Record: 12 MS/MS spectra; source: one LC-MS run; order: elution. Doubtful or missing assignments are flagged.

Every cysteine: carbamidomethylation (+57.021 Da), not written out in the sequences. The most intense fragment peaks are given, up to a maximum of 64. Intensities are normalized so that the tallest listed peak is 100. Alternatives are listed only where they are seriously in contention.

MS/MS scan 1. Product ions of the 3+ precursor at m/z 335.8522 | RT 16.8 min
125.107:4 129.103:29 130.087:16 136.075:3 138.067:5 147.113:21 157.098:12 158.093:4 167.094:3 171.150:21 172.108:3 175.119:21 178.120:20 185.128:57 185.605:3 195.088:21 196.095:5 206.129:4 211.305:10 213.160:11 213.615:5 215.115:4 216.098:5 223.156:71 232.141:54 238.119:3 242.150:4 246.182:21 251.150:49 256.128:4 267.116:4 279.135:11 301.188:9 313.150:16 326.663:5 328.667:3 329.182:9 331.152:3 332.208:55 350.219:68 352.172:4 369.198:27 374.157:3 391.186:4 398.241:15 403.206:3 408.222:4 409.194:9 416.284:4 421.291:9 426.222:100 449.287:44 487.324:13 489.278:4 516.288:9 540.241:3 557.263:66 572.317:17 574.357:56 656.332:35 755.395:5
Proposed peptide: HIVVMGHGR
Chance of being right: 99%
PTMs: none
Cleavages seen: 7 of 8
Peak assignments: 175.119: y(1) | 232.141: y(2) | 369.198: y(3) | 426.222: y(4) | 213.615: y(4)++ | 557.263: y(5) | 279.135: y(5)++ | 656.332: y(6) | 328.667: y(6)++ | 755.395: y(7) | 251.150: b(2) | 350.219: b(3) | 449.287: b(4) | 158.093: y(1)-NH3 | 215.115: y(2)-NH3 | 352.172: y(3)-NH3 | 409.194: y(4)-NH3 | 540.241: y(5)-NH3 | 332.208: b(3)-H2O | 223.156: a(2) | 421.291: a(4) | 167.094: int GH-CO | 195.088: int GH | 213.160: int IV

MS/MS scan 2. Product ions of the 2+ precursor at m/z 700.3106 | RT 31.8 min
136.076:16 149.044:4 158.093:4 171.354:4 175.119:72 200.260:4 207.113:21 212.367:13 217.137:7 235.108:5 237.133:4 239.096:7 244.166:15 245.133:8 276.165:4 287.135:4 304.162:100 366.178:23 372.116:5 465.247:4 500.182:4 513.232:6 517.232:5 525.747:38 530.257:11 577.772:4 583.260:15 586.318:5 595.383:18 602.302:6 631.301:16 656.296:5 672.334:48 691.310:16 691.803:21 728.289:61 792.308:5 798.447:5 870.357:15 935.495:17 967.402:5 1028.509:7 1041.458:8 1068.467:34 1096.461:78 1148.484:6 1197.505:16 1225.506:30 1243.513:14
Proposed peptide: MLQCEPEHAER
Chance of being right: 75%
Peak assignments: 175.119: y(1) | 304.162: y(2) | 245.133: b(2) | 1096.461: b(9) | 1225.506: b(10) | 158.093: y(1)-NH3 | 287.135: y(2)-NH3 | 870.357: b(7)-H2O | 217.137: a(2) | 1068.467: a(9) | 1197.505: a(10) | 691.310: prec-H2O++ | 691.803: prec-NH3++

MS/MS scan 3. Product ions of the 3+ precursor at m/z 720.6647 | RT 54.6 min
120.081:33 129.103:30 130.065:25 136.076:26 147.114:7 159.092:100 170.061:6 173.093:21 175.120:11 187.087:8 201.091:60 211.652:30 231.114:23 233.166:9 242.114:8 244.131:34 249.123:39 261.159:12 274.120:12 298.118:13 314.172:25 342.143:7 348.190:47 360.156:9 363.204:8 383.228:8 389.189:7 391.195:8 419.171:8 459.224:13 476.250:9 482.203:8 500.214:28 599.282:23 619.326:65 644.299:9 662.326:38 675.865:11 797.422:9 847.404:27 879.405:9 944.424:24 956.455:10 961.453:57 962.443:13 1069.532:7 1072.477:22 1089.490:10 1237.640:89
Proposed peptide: EFTGTVYSWQNGQWQSNK
Chance of being right: 90%
PTMs: none
Cleavages seen: 8 of 17
Peak assignments: 147.114: y(1) | 261.159: y(2) | 348.190: y(3) | 476.250: y(4) | 662.326: y(5) | 847.404: y(7) | 961.453: y(8) | 1089.490: y(9) | 129.103: y(1)-H2O | 244.131: y(2)-NH3 | 459.224: y(4)-NH3 | 944.424: y(8)-NH3 | 1072.477: y(9)-NH3 | 360.156: b(3)-H2O | 249.123: a(2) | 274.120: int SW | 120.081: immonium F | 136.076: immonium Y | 159.092: immonium W

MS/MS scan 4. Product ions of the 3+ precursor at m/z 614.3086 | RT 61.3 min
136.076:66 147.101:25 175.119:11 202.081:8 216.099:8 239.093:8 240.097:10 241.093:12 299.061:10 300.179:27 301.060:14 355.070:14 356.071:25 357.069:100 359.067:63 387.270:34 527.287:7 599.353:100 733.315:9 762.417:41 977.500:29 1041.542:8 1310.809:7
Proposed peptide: SNGYETVLSQYPDLVR
Chance of being right: 90%
PTMs: none
Cleavages seen: 6 of 15
Peak assignments: 175.119: y(1) | 387.270: y(3) | 599.353: y(5) | 300.179: y(5)++ | 762.417: y(6) | 977.500: y(8) | 202.081: b(2) | 241.093: b(3)-H2O | 733.315: b(7)-H2O | 216.099: int SQ | 136.076: immonium Y

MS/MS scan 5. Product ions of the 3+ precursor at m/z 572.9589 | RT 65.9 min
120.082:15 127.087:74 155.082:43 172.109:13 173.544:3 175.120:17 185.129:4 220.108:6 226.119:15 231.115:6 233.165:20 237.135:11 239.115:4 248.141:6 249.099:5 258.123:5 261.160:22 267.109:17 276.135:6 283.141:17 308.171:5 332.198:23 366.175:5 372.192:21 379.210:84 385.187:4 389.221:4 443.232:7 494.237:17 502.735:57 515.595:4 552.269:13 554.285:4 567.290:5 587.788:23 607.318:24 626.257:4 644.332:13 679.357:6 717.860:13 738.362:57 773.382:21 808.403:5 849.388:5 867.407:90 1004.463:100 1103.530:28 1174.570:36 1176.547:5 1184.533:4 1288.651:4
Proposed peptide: GPQFIAVHEMLDGFR
Chance of being right: 99%
PTMs: none
Cleavages seen: 12 of 14
Peak assignments: 175.120: y(1) | 379.210: y(3) | 494.237: y(4) | 607.318: y(5) | 738.362: y(6) | 867.407: y(7) | 1004.463: y(8) | 502.735: y(8)++ | 1103.530: y(9) | 552.269: y(9)++ | 1174.570: y(10) | 587.788: y(10)++ | 644.332: y(11)++ | 717.860: y(12)++ | 155.082: b(2) | 283.141: b(3) | 849.388: y(7)-H2O | 773.382: y(13)-NH3++ | 127.087: a(2) | 185.129: int IA | 226.119: int PQ | 233.165: int FI-CO | 237.135: int VH | 239.115: int HE-CO | 248.141: int QF-CO | 249.099: int HE-H2O | 261.160: int FI | 267.109: int HE | 276.135: int QF | 308.171: int AVH | 332.198: int FIA | 366.175: int VHE | 389.221: int QFI | 120.082: immonium F

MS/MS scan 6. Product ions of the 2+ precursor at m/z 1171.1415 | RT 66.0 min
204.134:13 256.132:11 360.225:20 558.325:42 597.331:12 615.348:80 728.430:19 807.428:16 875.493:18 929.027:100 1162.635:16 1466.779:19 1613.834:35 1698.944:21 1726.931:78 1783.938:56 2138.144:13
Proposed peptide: AGLQDPNRPIGSFIFLGPTGVGK
Chance of being right: 90%
PTMs: none
Cleavages seen: 7 of 22
Peak assignments: 204.134: y(2) | 360.225: y(4) | 558.325: y(6) | 615.348: y(7) | 728.430: y(8) | 875.493: y(9) | 929.027: y(18)++ | 1466.779: b(14) | 1613.834: b(15) | 807.428: b(15)++ | 1726.931: b(16) | 1783.938: b(17) | 2138.144: b(21) | 597.331: y(7)-H2O | 1698.944: a(16) | 1162.635: prec-NH3++ | 256.132: int GPT

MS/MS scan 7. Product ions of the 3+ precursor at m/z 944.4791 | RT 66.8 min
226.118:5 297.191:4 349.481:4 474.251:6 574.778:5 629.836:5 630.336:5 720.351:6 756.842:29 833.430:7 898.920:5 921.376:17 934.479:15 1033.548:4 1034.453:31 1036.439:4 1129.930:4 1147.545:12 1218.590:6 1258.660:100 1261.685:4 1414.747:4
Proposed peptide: YHEQEAYIIAQAGVPGAVTIATNMAGR
Chance of being right: 90%
PTMs: none
Cleavages seen: 10 of 26
Peak assignments: 720.351: y(7) | 833.430: y(8) | 934.479: y(9) | 1033.548: y(10) | 1258.660: y(13) | 629.836: y(13)++ | 1414.747: y(15) | 921.376: b(7) | 1034.453: b(8) | 1147.545: b(9) | 1218.590: b(10) | 226.118: int PGA | 630.336: y(13)++ 13C

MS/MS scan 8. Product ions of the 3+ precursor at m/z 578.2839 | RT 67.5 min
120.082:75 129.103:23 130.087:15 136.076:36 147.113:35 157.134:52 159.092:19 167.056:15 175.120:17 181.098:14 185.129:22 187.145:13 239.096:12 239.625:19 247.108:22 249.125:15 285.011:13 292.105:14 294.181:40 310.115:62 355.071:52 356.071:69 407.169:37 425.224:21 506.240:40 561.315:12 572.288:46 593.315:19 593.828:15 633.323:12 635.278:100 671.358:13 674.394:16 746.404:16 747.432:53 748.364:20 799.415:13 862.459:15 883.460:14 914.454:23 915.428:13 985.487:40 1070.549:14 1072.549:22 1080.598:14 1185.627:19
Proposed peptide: HGDPVELADQVFMFK
Chance of being right: 99%
PTMs: none
Cleavages seen: 12 of 14
Peak assignments: 147.113: y(1) | 294.181: y(2) | 425.224: y(3) | 572.288: y(4) | 671.358: y(5) | 799.415: y(6) | 914.454: y(7) | 985.487: y(8) | 310.115: b(3) | 407.169: b(4) | 506.240: b(5) | 635.278: b(6) | 748.364: b(7) | 129.103: y(1)-H2O | 130.087: y(1)-NH3 | 292.105: b(3)-H2O | 157.134: int LA-CO | 185.129: int LA | 120.082: immonium F

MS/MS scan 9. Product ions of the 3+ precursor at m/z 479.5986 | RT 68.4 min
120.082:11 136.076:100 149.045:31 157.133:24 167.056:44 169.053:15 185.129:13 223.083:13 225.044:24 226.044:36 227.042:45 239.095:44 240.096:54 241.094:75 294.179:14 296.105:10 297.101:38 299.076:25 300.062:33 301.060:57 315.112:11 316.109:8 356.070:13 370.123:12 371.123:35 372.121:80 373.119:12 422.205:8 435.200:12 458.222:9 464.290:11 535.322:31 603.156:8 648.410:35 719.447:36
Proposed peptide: IAASDPYALAGLFK
Chance of being right: 99%
PTMs: none
Cleavages seen: 7 of 13
Peak assignments: 294.179: y(2) | 464.290: y(4) | 535.322: y(5) | 648.410: y(6) | 719.447: y(7) | 185.129: b(2) | 458.222: b(5) | 157.133: a(2) | 120.082: immonium F | 136.076: immonium Y

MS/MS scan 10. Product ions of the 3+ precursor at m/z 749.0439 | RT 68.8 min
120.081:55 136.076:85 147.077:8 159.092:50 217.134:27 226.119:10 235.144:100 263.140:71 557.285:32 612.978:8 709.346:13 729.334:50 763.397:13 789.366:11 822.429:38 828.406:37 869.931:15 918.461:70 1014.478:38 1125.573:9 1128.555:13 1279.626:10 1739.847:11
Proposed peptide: VYFPPDANTLLWVGDHCLK
Chance of being right: 90%
PTMs: only the fixed ones
Cleavages seen: 7 of 18
Peak assignments: 557.285: y(4) | 729.334: y(6) | 828.406: y(7) | 1014.478: y(8) | 869.931: y(15)++ | 918.461: y(16)++ | 263.140: b(2) | 235.144: a(2) | 120.081: immonium F | 136.076: immonium Y | 159.092: immonium W

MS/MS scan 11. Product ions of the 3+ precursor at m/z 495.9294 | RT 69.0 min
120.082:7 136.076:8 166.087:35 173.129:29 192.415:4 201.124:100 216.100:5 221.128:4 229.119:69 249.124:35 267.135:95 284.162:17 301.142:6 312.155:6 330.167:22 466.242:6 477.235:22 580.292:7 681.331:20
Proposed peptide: SLLSQYLTNSGFR
Chance of being right: 90%
PTMs: none
Cleavages seen: 4 of 12
Peak assignments: 466.242: y(4) | 580.292: y(5) | 681.331: y(6) | 201.124: b(2) | 173.129: a(2) | 120.082: immonium F | 136.076: immonium Y

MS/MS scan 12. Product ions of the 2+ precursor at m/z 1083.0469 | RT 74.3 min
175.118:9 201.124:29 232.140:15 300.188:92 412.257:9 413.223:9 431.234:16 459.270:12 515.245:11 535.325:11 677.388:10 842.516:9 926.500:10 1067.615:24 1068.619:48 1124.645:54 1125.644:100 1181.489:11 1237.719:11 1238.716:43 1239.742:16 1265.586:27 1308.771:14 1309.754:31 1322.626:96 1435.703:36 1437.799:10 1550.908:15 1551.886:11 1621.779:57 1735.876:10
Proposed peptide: SIVMIGEIGGSAEEDAAQFLK
Chance of being right: 90%
PTMs: none
Cleavages seen: 9 of 20
Peak assignments: 535.325: y(4) | 677.388: y(6) | 1265.586: y(12) | 1322.626: y(13) | 1435.703: y(14) | 1621.779: y(16) | 201.124: b(2) | 300.188: b(3) | 431.234: b(4) | 413.223: b(4)-H2O
Probably mixed in: AVNTEVLQALGPEGVLINIGR (2+, m/z 1082.11): 175.118: y(1) | 232.140: y(2) | 459.270: y(4) | 515.245: b(5) | 926.500: b(9) | 1124.645: y(11) | 1308.771: y(13)

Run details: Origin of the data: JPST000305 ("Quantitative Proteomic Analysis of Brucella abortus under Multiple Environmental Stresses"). Biological source: Brucella abortus. Cells were washed, sonicated in lysis buffer, then proteins were reduced, alkylated and trypsin-digested in solution. Nano-LC C18, 195 min gradient, Q Exactive HF, data-dependent top-15 HCD, label-free quantification with Proteome Discoverer/SEQUEST. Sample details: strain: 104-M; material: cells. Proteins were subjected to digestion with trypsin.